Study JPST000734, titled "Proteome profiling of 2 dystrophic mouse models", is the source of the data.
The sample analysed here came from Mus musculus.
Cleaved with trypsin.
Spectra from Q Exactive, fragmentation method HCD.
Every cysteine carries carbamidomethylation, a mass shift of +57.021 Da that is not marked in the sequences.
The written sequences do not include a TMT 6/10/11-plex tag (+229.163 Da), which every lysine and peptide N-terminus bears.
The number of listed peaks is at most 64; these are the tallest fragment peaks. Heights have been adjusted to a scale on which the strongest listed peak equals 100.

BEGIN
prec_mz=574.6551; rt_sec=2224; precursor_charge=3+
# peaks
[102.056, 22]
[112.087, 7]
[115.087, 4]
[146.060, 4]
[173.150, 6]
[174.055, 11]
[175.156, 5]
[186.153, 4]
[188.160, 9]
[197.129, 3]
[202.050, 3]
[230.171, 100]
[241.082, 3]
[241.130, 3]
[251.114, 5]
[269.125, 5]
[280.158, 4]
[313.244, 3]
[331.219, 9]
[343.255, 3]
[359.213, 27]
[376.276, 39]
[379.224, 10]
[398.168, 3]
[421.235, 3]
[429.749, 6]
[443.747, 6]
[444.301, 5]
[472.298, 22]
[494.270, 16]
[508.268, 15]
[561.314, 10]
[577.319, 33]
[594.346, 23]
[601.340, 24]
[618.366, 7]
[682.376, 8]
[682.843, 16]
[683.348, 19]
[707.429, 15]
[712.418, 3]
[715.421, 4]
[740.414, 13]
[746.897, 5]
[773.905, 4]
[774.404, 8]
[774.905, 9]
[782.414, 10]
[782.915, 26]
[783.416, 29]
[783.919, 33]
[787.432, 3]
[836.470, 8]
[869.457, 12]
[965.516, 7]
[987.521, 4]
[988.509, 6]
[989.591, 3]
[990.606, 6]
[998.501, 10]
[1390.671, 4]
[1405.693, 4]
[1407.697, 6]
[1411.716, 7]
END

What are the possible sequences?
ELEREELW(+31.99)K, high

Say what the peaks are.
[(230.171, "cleaved tag"), (376.276, "y1"), (577.319, "y2-17"), (359.213, "b1"), (601.340, "b3"), (594.346, "y2"), (102.056, "immonium E"), (472.298, "b2"), (707.429, "y3"), (508.268, "b6^2+"), (740.414, "b4-17"), (869.457, "b5-17"), (379.224, "b4^2+"), (561.314, "y6^2+"), (998.501, "b6-17"), (331.219, "a1"), (682.376, "y8^2+"), (836.470, "y4"), (965.516, "y5"), (112.087, "immonium R-17"), (443.747, "b5^2+"), (444.301, "a2")]

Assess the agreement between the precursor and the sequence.
Against the calculated m/z of 574.6540, the error is +1.9 ppm.

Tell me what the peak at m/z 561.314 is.
The ion at m/z 561.314 is y6^2+, corresponding to the last 6 residues (REELWK), charge 2+.